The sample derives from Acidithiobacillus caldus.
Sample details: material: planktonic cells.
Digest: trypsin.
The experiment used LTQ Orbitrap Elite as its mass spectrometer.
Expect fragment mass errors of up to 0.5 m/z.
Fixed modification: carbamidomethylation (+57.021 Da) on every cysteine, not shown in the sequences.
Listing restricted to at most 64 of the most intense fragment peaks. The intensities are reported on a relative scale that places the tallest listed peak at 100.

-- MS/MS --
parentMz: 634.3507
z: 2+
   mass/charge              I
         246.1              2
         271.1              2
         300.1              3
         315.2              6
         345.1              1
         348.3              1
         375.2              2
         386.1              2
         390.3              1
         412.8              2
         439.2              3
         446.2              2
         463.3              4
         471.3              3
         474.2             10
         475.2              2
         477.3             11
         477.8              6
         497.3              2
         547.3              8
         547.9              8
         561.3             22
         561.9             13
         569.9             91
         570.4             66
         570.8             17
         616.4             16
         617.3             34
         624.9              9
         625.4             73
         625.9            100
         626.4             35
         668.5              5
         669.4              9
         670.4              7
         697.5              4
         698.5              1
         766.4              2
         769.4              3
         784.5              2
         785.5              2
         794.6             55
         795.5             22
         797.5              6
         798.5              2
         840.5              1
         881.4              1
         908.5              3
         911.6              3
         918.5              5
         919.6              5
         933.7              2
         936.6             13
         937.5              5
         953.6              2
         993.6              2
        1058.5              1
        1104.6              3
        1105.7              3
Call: EGMRPLLRPAQ
Est. probability: 99%
Modifications: none
Molecular formula: C54H94N18O15S
Calculated monoisotopic mass: 1266.6867 Da
Precursor mass error: +0.1 ppm
Intensity explained: 44%
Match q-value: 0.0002
Protein's organism: Acidithiobacillus caldus
Measured neutral mass: 1266.687 Da
Annotation: y3 = 315.2; y4 = 471.3; y6 = 697.5; y7 = 794.6; y10²⁺ = 569.9; b4 = 474.2; b7 = 797.5; b8 = 953.6; b8²⁺ = 477.3; b3-H2O = 300.1; b8-NH3 = 936.6; b10-NH3 = 1104.6; a4 = 446.2; a7 = 769.4; precursor-H2O²⁺ = 625.4; b4 M+1 = 475.2; y6 M+1 = 698.5; y7 M+1 = 795.5; b7 M+1 = 798.5; b8-NH3 M+1 = 937.5